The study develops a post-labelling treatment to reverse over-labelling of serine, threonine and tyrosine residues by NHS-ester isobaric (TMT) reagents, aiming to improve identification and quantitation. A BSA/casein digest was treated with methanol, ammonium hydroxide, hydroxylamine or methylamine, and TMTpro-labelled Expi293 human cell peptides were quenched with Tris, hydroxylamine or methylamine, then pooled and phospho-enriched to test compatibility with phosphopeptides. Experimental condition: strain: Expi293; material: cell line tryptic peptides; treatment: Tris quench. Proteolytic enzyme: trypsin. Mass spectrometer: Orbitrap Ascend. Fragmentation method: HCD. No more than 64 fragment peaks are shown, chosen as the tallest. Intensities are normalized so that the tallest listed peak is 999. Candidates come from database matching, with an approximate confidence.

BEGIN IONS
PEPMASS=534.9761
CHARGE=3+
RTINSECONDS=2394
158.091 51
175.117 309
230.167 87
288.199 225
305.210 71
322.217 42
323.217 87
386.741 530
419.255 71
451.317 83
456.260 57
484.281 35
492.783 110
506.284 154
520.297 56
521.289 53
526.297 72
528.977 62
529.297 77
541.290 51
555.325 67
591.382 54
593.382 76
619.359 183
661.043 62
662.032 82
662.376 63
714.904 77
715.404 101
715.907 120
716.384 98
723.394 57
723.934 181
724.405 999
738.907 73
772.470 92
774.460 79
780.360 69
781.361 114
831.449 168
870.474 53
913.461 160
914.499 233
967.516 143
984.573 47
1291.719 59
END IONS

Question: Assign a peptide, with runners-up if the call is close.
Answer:
- (+304.21)-NSLPDTVQIRR (0.99)

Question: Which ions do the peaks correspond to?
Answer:
175.117  y1
772.470  y6
386.741  y6²⁺
492.783  y8²⁺
419.255  b1
506.284  b2
619.359  b3
831.449  b5
714.904  b10²⁺
158.091  y1-NH3
555.325  y4-NH3
870.474  y7-NH3
967.516  y8-NH3
914.499  b6-H2O
591.382  a3
528.977  prec-H2O³⁺
529.297  prec-NH3³⁺
305.210  tag ion
715.404  b10²⁺+i
715.907  b10²⁺+2i

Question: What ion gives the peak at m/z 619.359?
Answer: m/z 619.359: b3, the first 3 residues (NSL), charge 1+.

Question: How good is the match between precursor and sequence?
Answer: Since the calculated m/z is 534.9797, the error works out to -6.8 ppm.

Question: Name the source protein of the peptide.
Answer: Eukaryotic translation initiation factor 6 (EIF6, P56537, Homo sapiens), residues 86 to 96.